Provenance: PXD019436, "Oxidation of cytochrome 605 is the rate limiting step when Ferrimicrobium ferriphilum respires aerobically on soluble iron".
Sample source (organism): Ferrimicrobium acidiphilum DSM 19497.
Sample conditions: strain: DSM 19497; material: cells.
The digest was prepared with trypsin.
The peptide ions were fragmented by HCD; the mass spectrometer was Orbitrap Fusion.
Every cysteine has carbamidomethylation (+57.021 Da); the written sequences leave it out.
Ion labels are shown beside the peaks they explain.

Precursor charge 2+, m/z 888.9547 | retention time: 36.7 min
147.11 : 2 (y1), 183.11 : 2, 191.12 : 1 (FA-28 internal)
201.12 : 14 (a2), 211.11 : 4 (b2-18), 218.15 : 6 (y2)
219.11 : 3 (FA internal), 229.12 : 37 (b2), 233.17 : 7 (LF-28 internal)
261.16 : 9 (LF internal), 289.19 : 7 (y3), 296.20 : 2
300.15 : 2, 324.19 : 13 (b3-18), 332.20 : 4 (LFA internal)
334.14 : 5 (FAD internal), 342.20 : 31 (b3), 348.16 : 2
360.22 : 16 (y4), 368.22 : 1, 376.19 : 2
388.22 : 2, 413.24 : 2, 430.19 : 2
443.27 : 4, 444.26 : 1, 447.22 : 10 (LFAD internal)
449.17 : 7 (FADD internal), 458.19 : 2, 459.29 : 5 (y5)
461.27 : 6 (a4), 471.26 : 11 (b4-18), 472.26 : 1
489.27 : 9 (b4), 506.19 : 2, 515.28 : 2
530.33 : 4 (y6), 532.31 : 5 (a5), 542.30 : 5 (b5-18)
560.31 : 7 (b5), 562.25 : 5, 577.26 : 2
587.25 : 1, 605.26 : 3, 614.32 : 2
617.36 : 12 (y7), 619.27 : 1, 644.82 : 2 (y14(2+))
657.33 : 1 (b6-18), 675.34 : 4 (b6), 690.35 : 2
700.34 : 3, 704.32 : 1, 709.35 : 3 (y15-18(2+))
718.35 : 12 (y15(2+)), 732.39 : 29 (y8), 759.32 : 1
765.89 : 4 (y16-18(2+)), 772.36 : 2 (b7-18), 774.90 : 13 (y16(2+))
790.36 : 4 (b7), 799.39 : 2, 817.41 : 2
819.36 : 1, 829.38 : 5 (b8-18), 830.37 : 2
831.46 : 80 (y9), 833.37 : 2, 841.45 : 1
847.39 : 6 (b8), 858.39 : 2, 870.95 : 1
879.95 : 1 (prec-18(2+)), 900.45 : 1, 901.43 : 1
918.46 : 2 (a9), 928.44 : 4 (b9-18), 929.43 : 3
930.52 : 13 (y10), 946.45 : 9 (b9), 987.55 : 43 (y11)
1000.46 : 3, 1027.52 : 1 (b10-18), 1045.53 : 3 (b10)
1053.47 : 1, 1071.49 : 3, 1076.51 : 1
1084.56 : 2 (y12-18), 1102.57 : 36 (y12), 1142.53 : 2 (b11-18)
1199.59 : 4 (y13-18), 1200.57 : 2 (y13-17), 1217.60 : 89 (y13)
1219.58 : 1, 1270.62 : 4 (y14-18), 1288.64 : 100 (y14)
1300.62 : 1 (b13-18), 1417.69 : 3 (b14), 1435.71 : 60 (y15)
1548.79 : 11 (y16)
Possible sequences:
1. EVLFADDGVVDSAVAAAK | 99%
Precursor mass error: +0.4 ppm | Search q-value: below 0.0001 | From protein: methylmalonate-semialdehyde dehydrogenase (CoA acylating) (bauC, A0A0D8FXH6) | Protein positions: 35-52 | Organism: Ferrimicrobium acidiphilum